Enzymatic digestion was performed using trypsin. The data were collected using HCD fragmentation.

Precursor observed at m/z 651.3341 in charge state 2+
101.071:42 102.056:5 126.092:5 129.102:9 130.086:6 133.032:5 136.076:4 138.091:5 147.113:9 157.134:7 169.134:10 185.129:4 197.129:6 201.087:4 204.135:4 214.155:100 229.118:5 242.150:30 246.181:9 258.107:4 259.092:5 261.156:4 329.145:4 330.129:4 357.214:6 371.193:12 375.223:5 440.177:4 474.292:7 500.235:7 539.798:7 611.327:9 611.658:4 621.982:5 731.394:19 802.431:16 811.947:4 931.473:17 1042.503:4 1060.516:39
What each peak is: 214.155 a2+, 101.071 a1+, 1060.516 y10+, 242.150 b2+, 731.394 y7+, 931.473 y9+, 802.431 y8+, 371.193 b3+, 147.113 y1+, 129.102 y1-H2O+, 246.181 y2+, 500.235 b4+, 474.292 y4+, 130.086 y1-NH3+, 357.214 y3-H2O+, 102.056 E immonium, 259.092 int. EE, 375.223 y3+, 229.118 int. EV, 258.107 int. EAG, 330.129 int. EEA, 201.087 int. EA, 329.145 int. EAGA, 1042.503 y10-H2O+
Candidate sequences: {"[+57.0215]-ALEEAGAEVEVK": 0.65}